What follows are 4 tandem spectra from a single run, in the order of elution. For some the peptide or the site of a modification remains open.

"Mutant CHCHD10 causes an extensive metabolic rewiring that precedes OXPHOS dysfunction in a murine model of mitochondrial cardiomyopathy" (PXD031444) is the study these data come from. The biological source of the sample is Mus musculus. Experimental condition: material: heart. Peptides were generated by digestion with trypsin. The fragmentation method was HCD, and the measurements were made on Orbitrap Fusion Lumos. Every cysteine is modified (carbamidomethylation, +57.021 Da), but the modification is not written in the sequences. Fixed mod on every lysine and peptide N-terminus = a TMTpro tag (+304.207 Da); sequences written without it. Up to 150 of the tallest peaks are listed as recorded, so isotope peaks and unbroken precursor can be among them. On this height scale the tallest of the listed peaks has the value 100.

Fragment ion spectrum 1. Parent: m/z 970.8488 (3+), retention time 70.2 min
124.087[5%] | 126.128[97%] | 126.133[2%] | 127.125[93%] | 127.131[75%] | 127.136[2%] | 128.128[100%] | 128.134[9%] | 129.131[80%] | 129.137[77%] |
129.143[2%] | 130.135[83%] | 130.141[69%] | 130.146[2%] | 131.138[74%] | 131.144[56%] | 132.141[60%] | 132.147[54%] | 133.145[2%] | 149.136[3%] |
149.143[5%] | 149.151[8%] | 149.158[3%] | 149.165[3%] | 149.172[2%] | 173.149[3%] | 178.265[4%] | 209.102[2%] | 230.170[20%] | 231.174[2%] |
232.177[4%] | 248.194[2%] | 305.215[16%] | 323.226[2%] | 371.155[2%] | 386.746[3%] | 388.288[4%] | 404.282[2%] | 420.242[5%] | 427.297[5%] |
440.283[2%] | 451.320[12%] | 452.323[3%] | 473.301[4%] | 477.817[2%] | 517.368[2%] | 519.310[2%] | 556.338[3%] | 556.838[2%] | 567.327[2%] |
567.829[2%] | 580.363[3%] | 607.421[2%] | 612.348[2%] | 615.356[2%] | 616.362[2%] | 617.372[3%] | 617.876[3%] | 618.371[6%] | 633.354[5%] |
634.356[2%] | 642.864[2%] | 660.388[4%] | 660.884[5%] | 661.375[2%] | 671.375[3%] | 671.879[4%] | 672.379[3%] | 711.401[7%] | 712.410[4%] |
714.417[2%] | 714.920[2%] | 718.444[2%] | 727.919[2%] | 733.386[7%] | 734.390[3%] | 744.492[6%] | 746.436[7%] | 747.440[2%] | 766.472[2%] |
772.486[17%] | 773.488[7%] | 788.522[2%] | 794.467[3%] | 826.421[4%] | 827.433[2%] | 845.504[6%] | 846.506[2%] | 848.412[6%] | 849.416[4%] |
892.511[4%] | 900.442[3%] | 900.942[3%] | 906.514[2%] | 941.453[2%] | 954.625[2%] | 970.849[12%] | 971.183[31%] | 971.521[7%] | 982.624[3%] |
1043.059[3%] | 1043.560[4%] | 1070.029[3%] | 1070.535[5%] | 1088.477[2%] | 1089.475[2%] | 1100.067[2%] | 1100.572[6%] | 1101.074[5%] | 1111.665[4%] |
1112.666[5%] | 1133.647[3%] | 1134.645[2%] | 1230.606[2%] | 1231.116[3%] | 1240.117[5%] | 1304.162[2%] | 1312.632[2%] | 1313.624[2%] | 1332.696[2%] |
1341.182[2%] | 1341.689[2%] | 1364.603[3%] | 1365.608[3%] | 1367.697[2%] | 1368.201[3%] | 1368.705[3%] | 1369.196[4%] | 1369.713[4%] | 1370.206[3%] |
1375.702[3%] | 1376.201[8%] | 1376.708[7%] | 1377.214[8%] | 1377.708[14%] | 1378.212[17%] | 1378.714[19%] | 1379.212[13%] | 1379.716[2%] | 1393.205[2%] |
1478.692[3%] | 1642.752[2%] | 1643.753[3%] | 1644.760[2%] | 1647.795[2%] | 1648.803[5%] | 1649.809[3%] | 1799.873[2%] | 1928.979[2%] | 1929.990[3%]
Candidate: DVGGIVLANACGPCIGQW[Oxidation]DRK
Estimated probability: 0.35
Could also be: none
Peaks accounted for:
451.320	y1
607.421	y2
941.453	y13 2+
420.242	b1
519.310	b2
633.354	b4
746.436	b5
845.504	b6
1230.606	b20 2+
906.514	y4-H2O
718.444	a5
970.849	precursor 3+
305.215	whole tag
126.128	reporter
126.133	reporter
127.125	reporter
127.131	reporter
127.136	reporter
128.128	reporter
128.134	reporter
129.131	reporter
129.137	reporter
129.143	reporter
130.135	reporter
130.141	reporter
130.146	reporter
131.138	reporter
131.144	reporter
132.141	reporter
132.147	reporter
133.145	reporter
452.323	y1 13C
634.356	b4 13C
747.440	b5 13C
846.506	b6 13C
971.183	precursor 3+ 13C
971.521	precursor 3+ 13C2
1231.116	b20 2+ 13C

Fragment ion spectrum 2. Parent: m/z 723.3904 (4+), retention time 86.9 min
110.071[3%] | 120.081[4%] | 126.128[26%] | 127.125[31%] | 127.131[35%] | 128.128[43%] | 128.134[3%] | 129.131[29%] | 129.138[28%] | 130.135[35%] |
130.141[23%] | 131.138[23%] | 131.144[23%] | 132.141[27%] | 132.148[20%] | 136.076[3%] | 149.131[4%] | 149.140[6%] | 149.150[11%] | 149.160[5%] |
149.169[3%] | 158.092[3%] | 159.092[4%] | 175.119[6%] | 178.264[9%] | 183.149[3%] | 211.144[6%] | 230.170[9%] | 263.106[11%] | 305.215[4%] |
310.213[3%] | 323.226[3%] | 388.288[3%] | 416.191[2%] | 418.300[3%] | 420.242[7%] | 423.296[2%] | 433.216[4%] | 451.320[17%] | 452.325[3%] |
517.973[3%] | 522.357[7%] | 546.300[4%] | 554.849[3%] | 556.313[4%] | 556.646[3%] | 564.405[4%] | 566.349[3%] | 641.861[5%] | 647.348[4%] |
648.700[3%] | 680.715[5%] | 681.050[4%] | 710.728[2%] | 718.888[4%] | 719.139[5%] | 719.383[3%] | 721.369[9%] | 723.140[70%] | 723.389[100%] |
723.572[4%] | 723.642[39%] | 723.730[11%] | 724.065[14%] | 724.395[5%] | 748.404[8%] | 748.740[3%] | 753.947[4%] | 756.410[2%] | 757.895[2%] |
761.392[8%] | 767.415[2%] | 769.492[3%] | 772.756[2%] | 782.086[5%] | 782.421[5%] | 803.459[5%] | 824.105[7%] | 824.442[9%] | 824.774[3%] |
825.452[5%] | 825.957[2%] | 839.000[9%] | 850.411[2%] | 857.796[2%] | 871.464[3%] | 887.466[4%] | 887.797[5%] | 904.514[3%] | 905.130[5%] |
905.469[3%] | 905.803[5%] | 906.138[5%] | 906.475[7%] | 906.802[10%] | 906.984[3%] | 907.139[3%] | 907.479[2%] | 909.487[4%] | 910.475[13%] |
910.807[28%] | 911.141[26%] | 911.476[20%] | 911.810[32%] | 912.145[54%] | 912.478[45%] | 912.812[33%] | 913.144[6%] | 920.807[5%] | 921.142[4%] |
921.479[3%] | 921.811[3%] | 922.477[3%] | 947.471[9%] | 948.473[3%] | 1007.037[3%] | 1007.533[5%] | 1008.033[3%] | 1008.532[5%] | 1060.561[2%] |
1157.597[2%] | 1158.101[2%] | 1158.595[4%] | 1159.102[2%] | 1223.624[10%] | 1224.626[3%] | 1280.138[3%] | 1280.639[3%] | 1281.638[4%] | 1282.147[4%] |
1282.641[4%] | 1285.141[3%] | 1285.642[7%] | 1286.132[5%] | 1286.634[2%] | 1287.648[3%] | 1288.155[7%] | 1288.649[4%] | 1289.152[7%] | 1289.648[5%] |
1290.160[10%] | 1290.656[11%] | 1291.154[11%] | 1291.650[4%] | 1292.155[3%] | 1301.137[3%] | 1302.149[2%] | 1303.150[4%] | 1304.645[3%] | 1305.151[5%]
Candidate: DVSDEKLRDYIWNTLNSGR selected as M+1
Estimated probability: 0.99
Could also be: none
Peaks accounted for:
175.119	y1
433.216	y4
546.300	y5
647.348	y6
761.392	y7
947.471	y8
1060.561	y9
1223.624	y10
680.715	y14 3+
824.105	y18 3+
420.242	b1
721.369	b4
850.411	b5
641.861	b6 2+
517.973	b8 3+
556.313	b9 3+
748.404	b13 3+
782.086	b14 3+
857.796	b16 3+
158.092	y1-NH3
416.191	y4-NH3
718.888	precursor-NH3 4+
723.140	precursor 4+
136.076	imm(Y)
159.092	imm(W)
305.215	whole tag
126.128	reporter
127.125	reporter
127.131	reporter
128.128	reporter
128.134	reporter
129.131	reporter
129.138	reporter
130.135	reporter
130.141	reporter
131.138	reporter
131.144	reporter
132.141	reporter
132.148	reporter
556.646	b9 3+ 13C
681.050	y14 3+ 13C
719.139	precursor-NH3 4+ 13C
719.383	precursor-NH3 4+ 13C2
723.389	precursor 4+ 13C
723.642	precursor 4+ 13C2
748.740	b13 3+ 13C
782.421	b14 3+ 13C
824.442	y18 3+ 13C
824.774	y18 3+ 13C2
948.473	y8 13C
1224.626	y10 13C

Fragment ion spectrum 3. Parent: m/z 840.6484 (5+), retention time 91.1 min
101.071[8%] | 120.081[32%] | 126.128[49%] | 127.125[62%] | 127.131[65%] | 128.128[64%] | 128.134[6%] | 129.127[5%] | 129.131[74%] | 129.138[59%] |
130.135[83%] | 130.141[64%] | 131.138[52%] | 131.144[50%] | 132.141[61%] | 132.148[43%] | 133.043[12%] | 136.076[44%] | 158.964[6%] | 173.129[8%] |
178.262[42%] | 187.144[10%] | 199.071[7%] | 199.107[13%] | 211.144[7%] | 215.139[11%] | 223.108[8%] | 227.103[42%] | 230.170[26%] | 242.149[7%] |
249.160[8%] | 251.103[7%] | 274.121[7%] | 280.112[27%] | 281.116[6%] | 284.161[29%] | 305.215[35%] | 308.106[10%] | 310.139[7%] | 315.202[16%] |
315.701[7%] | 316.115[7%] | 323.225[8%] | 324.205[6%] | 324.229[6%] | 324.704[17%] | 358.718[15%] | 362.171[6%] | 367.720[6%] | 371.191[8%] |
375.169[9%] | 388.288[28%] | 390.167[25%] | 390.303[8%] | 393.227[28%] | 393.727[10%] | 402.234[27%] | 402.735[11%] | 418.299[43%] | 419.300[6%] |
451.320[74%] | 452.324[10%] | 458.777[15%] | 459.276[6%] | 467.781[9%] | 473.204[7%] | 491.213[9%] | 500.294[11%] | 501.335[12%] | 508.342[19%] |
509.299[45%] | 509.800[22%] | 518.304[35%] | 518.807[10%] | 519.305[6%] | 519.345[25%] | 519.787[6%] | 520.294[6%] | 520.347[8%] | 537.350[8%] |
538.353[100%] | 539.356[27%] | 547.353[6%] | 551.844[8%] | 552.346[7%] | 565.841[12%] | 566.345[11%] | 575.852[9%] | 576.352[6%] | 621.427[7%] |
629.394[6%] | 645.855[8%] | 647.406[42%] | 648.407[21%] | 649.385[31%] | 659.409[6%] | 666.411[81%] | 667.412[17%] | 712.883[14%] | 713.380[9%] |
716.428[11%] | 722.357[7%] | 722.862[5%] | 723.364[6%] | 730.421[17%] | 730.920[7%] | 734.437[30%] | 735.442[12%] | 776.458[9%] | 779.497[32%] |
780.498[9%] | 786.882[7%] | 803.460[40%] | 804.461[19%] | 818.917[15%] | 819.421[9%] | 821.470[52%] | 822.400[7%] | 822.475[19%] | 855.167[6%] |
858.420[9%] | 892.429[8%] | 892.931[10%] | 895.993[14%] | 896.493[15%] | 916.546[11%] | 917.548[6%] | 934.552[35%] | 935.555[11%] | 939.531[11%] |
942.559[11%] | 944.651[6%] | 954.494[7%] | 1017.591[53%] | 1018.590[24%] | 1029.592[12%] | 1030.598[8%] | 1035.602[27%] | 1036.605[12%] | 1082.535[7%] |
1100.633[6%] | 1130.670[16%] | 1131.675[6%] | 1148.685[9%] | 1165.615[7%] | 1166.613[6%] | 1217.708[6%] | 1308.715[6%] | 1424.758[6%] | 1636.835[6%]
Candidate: ITQSSLTICFPEYTGANKYDEAASYIQSK selected as M+1
Estimated probability: 0.95
Could also be: none
Peaks accounted for:
451.320	y1
538.353	y2
666.411	y3
779.497	y4
942.559	y5
1029.592	y6
1100.633	y7
418.299	b1
519.345	b2
647.406	b3
734.437	b4
821.470	b5
934.552	b6
1035.602	b7
1148.685	b8
1308.715	b9
649.385	y3-NH3
324.704	y3-H2O 2+
501.335	b2-H2O
629.394	b3-H2O
716.428	b4-H2O
803.460	b5-H2O
916.546	b6-H2O
1017.591	b7-H2O
1130.670	b8-H2O
390.303	a1
187.144	internal-LT-CO
199.107	internal-PE-CO
215.139	internal-LT
223.108	internal-SY-CO
227.103	internal-PE
242.149	internal-IQ
251.103	internal-SY
274.121	internal-IC
280.112	internal-CF-CO
308.106	internal-CF
316.115	internal-DEA
375.169	internal-TIC
390.167	internal-PEY
491.213	internal-PEYT
547.353	internal-NK
101.071	imm(Q)
120.081	imm(F)
133.043	imm(C(cam))
136.076	imm(Y)
305.215	whole tag
126.128	reporter
127.125	reporter
127.131	reporter
128.128	reporter
128.134	reporter
129.127	reporter
129.131	reporter
129.138	reporter
130.135	reporter
130.141	reporter
131.138	reporter
131.144	reporter
132.141	reporter
132.148	reporter
281.116	internal-CF-CO 13C
419.300	b1 13C
452.324	y1 13C
520.347	b2 13C
539.356	y2 13C
648.407	b3 13C
667.412	y3 13C
735.442	b4 13C
780.498	y4 13C
804.461	b5-H2O 13C
822.475	b5 13C
917.548	b6-H2O 13C
935.555	b6 13C
1018.590	b7-H2O 13C
1030.598	y6 13C
1036.605	b7 13C
1131.675	b8-H2O 13C

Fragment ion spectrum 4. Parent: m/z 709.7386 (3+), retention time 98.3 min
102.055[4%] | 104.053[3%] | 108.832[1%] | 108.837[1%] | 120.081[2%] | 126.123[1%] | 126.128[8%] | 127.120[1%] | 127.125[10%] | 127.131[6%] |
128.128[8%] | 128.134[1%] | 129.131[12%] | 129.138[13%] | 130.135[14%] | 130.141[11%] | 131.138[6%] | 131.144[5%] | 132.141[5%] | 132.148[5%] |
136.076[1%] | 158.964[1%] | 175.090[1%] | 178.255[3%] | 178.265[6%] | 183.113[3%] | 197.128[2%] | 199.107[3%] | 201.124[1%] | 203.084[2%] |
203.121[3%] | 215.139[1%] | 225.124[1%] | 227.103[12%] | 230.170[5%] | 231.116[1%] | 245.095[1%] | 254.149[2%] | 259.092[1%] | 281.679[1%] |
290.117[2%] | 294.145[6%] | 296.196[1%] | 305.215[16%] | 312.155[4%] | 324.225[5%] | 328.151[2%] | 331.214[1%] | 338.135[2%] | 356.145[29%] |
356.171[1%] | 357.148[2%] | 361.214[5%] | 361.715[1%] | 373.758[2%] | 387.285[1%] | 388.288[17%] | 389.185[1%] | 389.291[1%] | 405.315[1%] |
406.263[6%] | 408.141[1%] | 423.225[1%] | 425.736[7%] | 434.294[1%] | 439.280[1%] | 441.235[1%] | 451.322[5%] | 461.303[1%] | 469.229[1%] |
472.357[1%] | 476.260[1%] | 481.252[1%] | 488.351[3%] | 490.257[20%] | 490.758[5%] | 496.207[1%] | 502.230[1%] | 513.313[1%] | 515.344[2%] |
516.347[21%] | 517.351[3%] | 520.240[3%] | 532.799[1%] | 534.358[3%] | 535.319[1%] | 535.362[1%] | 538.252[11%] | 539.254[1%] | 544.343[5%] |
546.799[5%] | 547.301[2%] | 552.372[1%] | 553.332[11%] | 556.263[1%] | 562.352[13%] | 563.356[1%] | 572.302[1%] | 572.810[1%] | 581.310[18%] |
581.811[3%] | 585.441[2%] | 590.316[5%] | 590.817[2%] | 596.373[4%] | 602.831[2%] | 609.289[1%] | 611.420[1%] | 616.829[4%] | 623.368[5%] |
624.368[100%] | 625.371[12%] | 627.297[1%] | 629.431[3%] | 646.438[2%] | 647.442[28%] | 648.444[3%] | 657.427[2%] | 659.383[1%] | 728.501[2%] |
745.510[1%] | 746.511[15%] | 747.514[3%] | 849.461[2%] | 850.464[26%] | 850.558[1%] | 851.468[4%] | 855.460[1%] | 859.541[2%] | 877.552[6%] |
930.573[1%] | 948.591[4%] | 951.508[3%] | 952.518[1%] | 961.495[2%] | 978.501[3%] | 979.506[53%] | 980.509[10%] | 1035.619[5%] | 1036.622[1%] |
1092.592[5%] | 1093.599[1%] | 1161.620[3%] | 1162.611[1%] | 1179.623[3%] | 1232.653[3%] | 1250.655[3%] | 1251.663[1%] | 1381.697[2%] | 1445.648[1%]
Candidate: TFAPEEISAMVLT[Dehydrated]K
Estimated probability: 0.90
Could also be: none
Peaks accounted for:
451.322	y1
534.358	y2
647.442	y3
324.225	y3 2+
746.511	y4
373.758	y4 2+
877.552	y5
439.280	y5 2+
948.591	y6
1035.619	y7
406.263	b1
553.332	b2
624.368	b3
850.464	b5
979.506	b6
1092.592	b7
1179.623	b8
1250.655	b9
1381.697	b10
434.294	y1-NH3
516.347	y2-H2O
629.431	y3-H2O
728.501	y4-H2O
859.541	y5-H2O
930.573	y6-H2O
535.319	b2-H2O
961.495	b6-H2O
1161.620	b8-H2O
1232.653	b9-H2O
596.373	a3
951.508	a6
175.090	internal-AM-CO
183.113	internal-IS-H2O
197.128	internal-LT[Dehydrated]
199.107	internal-PE-CO
201.124	internal-IS
203.084	internal-AM
203.121	internal-MV-CO
227.103	internal-PE
231.116	internal-MV
259.092	internal-EE
290.117	internal-SAM
296.196	internal-VLT[Dehydrated]
338.135	internal-PEE-H2O
356.145	internal-PEE
389.185	internal-SAMV
469.229	internal-PEEI
556.263	internal-PEEIS
627.297	internal-PEEISA
102.055	imm(E)
104.053	imm(M)
120.081	imm(F)
305.215	whole tag
126.123	reporter
126.128	reporter
127.120	reporter
127.125	reporter
127.131	reporter
128.128	reporter
128.134	reporter
129.131	reporter
129.138	reporter
130.135	reporter
130.141	reporter
131.138	reporter
131.144	reporter
132.141	reporter
132.148	reporter
357.148	internal-PEE 13C
517.351	y2-H2O 13C
535.362	y2 13C
625.371	b3 13C
648.444	y3 13C
747.514	y4 13C
851.468	b5 13C
952.518	a6 13C
980.509	b6 13C
1036.622	y7 13C
1093.599	b7 13C
1251.663	b9 13C